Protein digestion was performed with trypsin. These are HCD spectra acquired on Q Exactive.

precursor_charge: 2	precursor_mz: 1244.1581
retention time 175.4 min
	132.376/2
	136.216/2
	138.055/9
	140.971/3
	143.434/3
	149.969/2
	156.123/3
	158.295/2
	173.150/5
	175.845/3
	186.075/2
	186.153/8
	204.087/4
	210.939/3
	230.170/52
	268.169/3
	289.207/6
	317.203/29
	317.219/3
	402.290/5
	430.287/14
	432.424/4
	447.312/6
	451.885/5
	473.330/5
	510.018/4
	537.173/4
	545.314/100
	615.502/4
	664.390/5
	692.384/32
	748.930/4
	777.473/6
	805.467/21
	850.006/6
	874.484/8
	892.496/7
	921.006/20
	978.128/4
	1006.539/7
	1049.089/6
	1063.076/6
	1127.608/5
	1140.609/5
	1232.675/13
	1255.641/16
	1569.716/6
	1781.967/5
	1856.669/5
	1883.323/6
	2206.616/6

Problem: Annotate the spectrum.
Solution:
cleaved tag 230.170
a1 289.207
b1 317.203
a2 402.290
b2 430.287
b3 545.314
a4 664.390
b4 692.384
a5 777.473
b5 805.467
b6-H2O 874.484
b6 892.496
b12²⁺ 921.006
b14²⁺ 1006.539
b15²⁺ 1063.076
b16²⁺ 1127.608
b8 1140.609
y10 1232.675
b9 1255.641

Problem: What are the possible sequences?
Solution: (tmt)-SLDFLSFTDLK(tmt)DGNLEAGS (confidence 99%)

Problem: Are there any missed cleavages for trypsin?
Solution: 1 skipped, after K11.